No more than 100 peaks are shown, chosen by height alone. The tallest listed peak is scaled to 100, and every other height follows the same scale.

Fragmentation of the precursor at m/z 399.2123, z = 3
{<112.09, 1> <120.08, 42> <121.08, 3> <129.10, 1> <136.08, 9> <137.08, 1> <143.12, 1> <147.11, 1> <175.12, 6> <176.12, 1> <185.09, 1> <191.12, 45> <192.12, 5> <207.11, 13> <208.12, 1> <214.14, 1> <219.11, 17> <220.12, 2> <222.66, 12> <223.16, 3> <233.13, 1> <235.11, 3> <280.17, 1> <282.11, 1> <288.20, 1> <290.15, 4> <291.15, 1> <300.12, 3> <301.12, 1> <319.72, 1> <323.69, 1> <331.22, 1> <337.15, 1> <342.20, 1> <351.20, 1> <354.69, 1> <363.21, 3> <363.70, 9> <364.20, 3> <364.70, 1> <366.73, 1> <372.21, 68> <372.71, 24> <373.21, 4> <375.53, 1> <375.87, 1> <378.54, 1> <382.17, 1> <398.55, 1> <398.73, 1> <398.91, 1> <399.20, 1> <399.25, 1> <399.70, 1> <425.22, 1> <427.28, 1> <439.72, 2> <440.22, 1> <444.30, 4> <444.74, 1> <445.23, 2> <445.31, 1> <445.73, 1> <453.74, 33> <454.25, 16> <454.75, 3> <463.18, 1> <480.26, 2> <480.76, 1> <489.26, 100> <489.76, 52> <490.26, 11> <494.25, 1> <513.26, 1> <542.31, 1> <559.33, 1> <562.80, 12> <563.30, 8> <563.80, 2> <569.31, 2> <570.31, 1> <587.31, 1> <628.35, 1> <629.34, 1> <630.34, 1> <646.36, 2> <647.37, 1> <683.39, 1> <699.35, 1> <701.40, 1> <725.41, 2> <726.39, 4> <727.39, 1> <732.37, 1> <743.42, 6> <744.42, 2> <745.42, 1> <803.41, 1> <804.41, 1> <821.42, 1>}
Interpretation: AFAYPSDLRR (99%)
Chemical formula: C54H82N16O15
Monoisotopic mass: 1194.6146 Da
Intensity explained: 96%
Bond coverage: 9 of 9
Fragment assignments: 489.26 = y8++, 372.21 = y6++, 489.76 = y8++ isotope, 191.12 = a2, 120.08 = imm. F, 453.74 = y7++, 372.71 = y6++ isotope, 219.11 = b2, 454.25 = y7++ isotope, 207.11 = AY-CO internal, 222.66 = y3++, 562.80 = y9++, 490.26 = y8++ 2nd isotope, 136.08 = imm. Y, 363.70 = y6-NH3++, 563.30 = y9++ isotope, 175.12 = y1, 743.42 = y6, 192.12 = a2 isotope, 444.30 = y3, 726.39 = y6-NH3, 290.15 = b3, 373.21 = y6++ 2nd isotope, 300.12 = PSD internal, 364.20 = y6-NH3++ isotope, 454.75 = y7++ 2nd isotope, 121.08 = imm. F isotope, 235.11 = AY internal, 223.16 = y3++ isotope, 363.21 = y6-H2O++, 725.41 = y6-H2O, 445.23 = y7-NH3++, 744.42 = y6 isotope, 220.12 = b2 isotope, 569.31 = PSDLR internal, 480.26 = y8-H2O++, 563.80 = y9++ 2nd isotope, 646.36 = y5, 629.34 = y5-NH3, 727.39 = y6-NH3 isotope, 208.12 = AY-CO internal isotope, 444.74 = y7-H2O++, 480.76 = y8-H2O++ isotope, 323.69 = y5++, 463.18 = YPSD internal, 445.73 = y7-NH3++ isotope, 280.17 = y4++, 445.31 = y3 isotope, 112.09 = imm. R-NH3, 427.28 = y3-NH3, 628.35 = y5-H2O, 542.31 = y4-NH3, 559.33 = y4, 137.08 = imm. Y isotope, 291.15 = b3 isotope, 375.53 = y9+++, 282.11 = PSD-H2O internal, 570.31 = PSDLR internal isotope, 375.87 = y9+++ isotope, 185.09 = PS internal, 176.12 = y1 isotope, 647.37 = y5 isotope, 364.70 = y6-NH3++ 2nd isotope, 745.42 = y6 2nd isotope, 301.12 = PSD internal isotope, 382.17 = FAY internal, 214.14 = y3-NH3++, 331.22 = y2, 630.34 = y5-NH3 isotope

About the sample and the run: Conditions of this sample: run type: standard. Fragmentation method: HCD. No biological sample was used; the peptides were synthesised.